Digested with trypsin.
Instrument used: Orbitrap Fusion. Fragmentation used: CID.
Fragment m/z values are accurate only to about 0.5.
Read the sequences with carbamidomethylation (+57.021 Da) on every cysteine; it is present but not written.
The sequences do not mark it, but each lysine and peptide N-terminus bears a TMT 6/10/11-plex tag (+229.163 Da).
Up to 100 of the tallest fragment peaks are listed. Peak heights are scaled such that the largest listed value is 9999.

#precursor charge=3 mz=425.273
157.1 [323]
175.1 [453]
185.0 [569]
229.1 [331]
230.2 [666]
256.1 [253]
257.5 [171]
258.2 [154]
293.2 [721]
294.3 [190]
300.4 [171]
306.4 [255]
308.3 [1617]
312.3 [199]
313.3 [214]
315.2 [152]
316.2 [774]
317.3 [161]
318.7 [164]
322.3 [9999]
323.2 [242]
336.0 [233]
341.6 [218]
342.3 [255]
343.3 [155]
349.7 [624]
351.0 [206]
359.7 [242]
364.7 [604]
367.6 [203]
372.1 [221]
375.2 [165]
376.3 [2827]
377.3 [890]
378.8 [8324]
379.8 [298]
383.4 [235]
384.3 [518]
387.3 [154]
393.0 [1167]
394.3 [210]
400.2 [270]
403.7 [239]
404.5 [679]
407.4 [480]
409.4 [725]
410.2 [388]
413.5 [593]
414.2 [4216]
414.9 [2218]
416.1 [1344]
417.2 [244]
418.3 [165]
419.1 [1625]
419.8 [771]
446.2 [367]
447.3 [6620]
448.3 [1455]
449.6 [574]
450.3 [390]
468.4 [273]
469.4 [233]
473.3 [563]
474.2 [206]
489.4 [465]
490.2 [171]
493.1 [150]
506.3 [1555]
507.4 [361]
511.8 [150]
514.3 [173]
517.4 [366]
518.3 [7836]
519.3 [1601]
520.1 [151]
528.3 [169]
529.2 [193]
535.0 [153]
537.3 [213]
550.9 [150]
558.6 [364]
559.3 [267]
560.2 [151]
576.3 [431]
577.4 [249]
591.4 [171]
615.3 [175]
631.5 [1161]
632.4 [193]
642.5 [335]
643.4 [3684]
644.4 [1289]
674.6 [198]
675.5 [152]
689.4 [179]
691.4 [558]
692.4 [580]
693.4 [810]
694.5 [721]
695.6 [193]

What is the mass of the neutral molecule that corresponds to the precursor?
1272.797 Da, obtained as 3 × (m/z − 1.00728).

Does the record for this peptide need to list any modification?
No, none.

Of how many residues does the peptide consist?
Its length is 7 residues.

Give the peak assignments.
{"376.3": "y1 +K", "447.3": "y2 +A", "518.3": "y3 +A", "631.5": "y4 +L", "316.2": "y4^2", "506.3": "b2 +YL", "643.4": "b3 +H", "322.3": "b3^2", "378.8": "b4^2 +L", "414.2": "b5^2 +A", "377.3": "y1+i", "448.3": "y2+i", "507.4": "b2+i", "519.3": "y3+i", "632.4": "y4+i", "644.4": "b3+i"}

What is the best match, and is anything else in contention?
YLHLAAK
Confidence: confident

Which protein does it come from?
ATP-dependent RNA helicase DHX29 (DHX29, Q7Z478), residues 264 to 270.